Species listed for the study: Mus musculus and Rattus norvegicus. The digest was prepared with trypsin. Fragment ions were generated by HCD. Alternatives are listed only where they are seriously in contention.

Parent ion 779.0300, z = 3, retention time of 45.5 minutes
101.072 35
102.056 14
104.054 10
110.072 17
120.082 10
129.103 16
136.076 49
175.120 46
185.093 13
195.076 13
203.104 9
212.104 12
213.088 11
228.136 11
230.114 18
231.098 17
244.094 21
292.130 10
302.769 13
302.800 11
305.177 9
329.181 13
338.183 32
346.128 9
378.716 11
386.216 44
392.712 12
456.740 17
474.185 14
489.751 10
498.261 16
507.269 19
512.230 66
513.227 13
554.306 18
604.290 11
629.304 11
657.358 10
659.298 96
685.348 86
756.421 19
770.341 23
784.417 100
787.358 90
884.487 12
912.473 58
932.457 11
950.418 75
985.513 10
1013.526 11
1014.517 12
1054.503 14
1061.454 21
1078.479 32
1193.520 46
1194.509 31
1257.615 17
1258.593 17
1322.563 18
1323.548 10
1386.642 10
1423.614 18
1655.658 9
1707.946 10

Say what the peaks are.
ion	m/z
Q immonium	101.072
E immonium	102.056
M immonium	104.054
F immonium	120.082
Y immonium	136.076
y1	175.120
TE-CO internal	203.104
b2-H2O	212.104
b2-NH3	213.088
VQ internal	228.136
b2	230.114
TE internal	231.098
DQ internal	244.094
QY internal	292.130
VQT internal	329.181
y2	338.183
TED internal	346.128
b3	386.216
b7^2	392.712
b8^2	456.740
QTED internal	474.185
b9-H2O^2	498.261
b9^2	507.269
y3	512.230
b5	554.306
b11^2	629.304
y4	659.298
b6	685.348
a7	756.421
y5-NH3	770.341
b7	784.417
y5	787.358
b8	912.473
y6	950.418
b9	1013.526
y7-NH3	1061.454
y7	1078.479
y8	1193.520
y9	1322.563
y10	1423.614

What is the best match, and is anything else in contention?
TQRPAMVQTEDQYQFC[+71.0371]YR
P(correct): 90%